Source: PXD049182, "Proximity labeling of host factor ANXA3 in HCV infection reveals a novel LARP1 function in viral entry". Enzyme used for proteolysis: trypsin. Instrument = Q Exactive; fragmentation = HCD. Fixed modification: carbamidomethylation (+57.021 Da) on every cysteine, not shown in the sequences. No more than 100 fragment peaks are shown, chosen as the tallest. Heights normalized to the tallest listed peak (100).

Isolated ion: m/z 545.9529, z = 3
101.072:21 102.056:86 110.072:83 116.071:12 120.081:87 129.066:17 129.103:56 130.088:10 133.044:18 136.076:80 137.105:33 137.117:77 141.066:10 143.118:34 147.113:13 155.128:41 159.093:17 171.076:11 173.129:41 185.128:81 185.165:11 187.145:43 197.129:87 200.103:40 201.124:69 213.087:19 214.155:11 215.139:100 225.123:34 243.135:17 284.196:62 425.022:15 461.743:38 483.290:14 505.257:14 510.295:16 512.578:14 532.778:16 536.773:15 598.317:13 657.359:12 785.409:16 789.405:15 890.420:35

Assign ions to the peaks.
185.128	y1+
284.196	y2+
510.295	y4+
657.359	y5+
785.409	y6+
461.743	y7++
532.778	y9++
243.135	b2+
225.123	b2-H2O+
102.056	a1+
215.139	a2+
173.129	int(TV-CO)
201.124	int(TV)
101.072	imm. Q
110.072	imm. H
120.081	imm. F

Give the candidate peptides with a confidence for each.
1. ELETVAAHQFPEVR(+10) (99%)

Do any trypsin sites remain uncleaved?
There are none.

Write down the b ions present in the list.
b2.

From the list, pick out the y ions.
y1, y2, y4, y5, y6, y7 and y9.